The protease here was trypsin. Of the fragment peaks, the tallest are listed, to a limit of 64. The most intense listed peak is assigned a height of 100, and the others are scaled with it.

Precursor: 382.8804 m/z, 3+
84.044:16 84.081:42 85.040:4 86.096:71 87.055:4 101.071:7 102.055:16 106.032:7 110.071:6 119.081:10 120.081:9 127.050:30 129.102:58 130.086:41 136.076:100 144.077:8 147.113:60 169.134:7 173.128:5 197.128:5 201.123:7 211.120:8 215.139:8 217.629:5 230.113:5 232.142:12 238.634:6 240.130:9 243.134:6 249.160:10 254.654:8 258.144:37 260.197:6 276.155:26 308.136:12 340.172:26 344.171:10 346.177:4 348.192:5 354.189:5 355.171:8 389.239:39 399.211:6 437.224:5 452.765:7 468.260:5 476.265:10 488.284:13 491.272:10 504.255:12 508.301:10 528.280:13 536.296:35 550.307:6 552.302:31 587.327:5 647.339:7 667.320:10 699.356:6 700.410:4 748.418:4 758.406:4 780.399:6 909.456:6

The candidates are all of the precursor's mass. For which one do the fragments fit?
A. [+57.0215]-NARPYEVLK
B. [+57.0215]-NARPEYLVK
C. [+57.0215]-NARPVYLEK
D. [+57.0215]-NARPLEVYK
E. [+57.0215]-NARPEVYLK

Option C: [+57.0215]-NARPVYLEK. Matched ions (b and y): 6 for A, 5 for B, 8 for C, 5 for D and 6 for E.

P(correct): 85%
Interpreted peaks:
- 84.044: imm E-H2O
- 84.081: imm K-NH3
- 86.096: imm L/I
- 87.055: imm N
- 102.055: imm E
- 129.102: y1-H2O
- 130.086: y1-NH3
- 136.076: imm Y
- 144.077: a1
- 147.113: y1
- 169.134: int PV-CO
- 197.128: int PV
- 215.139: int LE-CO
- 243.134: int LE
- 258.144: y2-H2O
- 276.155: y2
- 389.239: y3
- 399.211: b3
- 452.765: y7 2+
- 488.284: y8 2+
- 552.302: y4
- 748.418: y6